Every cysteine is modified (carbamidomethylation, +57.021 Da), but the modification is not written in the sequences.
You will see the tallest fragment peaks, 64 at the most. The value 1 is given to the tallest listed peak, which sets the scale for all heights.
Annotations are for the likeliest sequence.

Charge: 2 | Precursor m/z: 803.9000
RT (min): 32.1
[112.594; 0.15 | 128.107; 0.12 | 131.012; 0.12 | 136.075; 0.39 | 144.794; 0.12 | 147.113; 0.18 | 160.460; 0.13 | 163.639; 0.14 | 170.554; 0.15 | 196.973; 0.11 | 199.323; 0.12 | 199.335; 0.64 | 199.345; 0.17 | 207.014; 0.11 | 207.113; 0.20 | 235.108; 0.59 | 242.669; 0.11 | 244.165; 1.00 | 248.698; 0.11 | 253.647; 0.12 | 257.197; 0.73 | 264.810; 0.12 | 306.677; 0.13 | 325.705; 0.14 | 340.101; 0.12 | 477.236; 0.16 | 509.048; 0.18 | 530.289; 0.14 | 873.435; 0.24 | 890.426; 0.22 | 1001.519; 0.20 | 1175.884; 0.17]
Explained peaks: 147.113 -> y1; 244.165 -> y2; 530.289 -> y5; 873.435 -> y8; 1001.519 -> y9; 235.108 -> b2; 477.236 -> b4; 207.113 -> a2; 136.075 -> immonium Y
ID: YALEEKDEVANTPK 0.99
Chemical formula: C70H111N17O26; Calculated mass: 1605.7886 Da; Matched intensity: 42%; Bond coverage: 7 of 13; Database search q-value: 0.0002

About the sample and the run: Sample species: Schistosoma mansoni. Recorded for this sample: material: esophageal fragment of adult worm; time: adult, 45 days after mouse infection. Cleavage enzyme: trypsin. Which instrument? Q Exactive HF.